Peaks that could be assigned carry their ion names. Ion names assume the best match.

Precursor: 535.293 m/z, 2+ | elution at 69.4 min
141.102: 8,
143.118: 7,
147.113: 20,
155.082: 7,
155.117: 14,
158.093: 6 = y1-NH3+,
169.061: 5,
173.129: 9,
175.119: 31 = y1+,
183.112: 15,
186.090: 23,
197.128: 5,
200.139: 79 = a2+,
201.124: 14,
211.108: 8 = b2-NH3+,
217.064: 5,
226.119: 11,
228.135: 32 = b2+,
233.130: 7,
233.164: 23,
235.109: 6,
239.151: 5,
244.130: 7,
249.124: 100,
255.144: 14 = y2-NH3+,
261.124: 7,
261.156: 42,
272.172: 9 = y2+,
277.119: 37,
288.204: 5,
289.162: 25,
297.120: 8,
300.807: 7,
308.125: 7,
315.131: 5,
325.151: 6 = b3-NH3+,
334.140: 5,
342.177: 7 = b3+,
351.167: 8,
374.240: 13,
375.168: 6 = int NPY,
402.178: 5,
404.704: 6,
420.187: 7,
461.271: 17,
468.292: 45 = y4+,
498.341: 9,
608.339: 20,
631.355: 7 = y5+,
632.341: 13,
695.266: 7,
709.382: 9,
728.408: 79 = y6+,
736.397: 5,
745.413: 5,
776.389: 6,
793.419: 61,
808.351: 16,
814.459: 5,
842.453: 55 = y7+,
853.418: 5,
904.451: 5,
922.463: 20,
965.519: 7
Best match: NINPYPVPR [99%]
PTMs: none; Chemical formula: C49H76N14O13; Calculated mass: 1068.5716 Da; Explained intensity: 36%; Cleavages seen: 6 of 8; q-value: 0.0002; Source protein: Evolutionarily conserved signaling intermediate in Toll pathway, mitochondrial (Ecsit, Q5XIC2); Residues: 208-216; Species: Rattus norvegicus; Observed mass: 1068.571 Da; Residues the ladder does not order: N1-I2, P6-V7

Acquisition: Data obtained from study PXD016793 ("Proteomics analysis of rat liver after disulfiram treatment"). The biological material was derived from Rattus norvegicus. Experimental condition: strain: Sprague-Dawley; material: liver; treatment: disulfiram; dose: 100 mg/kg body weight; medium: standard diet; time: 12 weeks. The proteins had been digested by trypsin. For these measurements the instrument was Q Exactive and fragmentation was done by HCD.